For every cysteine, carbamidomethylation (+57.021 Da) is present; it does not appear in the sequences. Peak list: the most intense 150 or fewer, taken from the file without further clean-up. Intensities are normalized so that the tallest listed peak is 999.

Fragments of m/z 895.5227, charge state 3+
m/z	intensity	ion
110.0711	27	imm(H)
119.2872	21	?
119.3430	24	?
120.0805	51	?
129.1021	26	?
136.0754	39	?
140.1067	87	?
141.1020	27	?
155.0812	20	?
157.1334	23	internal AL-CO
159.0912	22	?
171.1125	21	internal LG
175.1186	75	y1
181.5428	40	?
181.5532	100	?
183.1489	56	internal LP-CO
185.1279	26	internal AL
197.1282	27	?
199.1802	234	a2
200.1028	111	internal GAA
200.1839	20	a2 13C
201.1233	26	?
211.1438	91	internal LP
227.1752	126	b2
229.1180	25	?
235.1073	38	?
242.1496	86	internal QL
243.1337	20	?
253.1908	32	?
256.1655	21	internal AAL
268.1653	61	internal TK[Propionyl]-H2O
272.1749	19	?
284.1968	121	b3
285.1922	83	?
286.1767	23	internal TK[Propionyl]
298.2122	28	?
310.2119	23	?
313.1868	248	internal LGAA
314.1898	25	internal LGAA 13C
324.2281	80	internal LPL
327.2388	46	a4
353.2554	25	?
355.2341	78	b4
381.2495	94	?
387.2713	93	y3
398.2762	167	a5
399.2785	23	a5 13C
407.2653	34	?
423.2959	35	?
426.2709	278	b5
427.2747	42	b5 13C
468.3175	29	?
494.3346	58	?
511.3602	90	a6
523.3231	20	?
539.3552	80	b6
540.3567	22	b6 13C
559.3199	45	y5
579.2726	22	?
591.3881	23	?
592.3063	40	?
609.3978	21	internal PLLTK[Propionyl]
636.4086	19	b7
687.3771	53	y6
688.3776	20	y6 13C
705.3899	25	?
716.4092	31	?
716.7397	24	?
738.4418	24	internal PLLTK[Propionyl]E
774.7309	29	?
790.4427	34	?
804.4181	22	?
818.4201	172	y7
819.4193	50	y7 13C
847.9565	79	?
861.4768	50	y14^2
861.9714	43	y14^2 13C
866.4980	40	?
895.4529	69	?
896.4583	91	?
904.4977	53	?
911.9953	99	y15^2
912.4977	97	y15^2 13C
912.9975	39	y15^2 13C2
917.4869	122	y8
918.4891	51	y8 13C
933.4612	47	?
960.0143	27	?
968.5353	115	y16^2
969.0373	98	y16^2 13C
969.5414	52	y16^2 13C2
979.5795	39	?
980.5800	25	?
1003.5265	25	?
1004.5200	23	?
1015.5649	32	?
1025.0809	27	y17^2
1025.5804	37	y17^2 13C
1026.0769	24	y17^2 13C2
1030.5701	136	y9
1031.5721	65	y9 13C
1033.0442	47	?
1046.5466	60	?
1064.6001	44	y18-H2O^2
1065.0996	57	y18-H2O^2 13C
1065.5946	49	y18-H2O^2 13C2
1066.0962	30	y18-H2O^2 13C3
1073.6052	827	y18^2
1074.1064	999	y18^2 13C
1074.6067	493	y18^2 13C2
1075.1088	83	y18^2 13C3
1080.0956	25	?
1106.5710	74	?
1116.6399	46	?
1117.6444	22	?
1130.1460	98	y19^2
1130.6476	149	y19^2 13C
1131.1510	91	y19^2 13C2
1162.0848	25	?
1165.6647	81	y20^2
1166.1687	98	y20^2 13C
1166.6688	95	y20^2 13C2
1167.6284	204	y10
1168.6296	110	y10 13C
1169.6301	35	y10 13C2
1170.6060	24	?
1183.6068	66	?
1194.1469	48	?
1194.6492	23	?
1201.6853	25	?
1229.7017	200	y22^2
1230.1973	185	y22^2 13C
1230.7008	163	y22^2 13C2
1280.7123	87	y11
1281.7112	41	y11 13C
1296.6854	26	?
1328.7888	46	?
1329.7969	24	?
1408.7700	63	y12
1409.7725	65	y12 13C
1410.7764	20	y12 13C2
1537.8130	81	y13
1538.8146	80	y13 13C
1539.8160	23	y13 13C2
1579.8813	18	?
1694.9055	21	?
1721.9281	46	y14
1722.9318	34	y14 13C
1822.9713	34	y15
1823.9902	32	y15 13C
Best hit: LLGAALPLLTK[Propionyl]EQLHLVMQGDVIR (0.90)
Formula: C122H210N32O33S | Mass error: +0.1 ppm | Matched intensity: 77% | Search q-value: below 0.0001 | Protein: Myb-binding protein 1A (MYBBP1A, Q9BQG0) | Residues: 308-331 | Protein's organism: Homo sapiens | Precursor neutral mass: 2683.546 Da

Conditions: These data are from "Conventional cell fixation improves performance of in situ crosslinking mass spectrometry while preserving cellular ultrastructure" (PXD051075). The study covers Escherichia coli and Homo sapiens. Experimental condition: strain: A549; material: cells; treatment: 4% formaldehyde fixation; dose: 1 mM labeling reagent; time: 30 min labeling; medium: Ham's F-12K with 10% FBS. Enzyme: trypsin. The measurements used Orbitrap Eclipse as the mass spectrometer and HCD for fragmentation.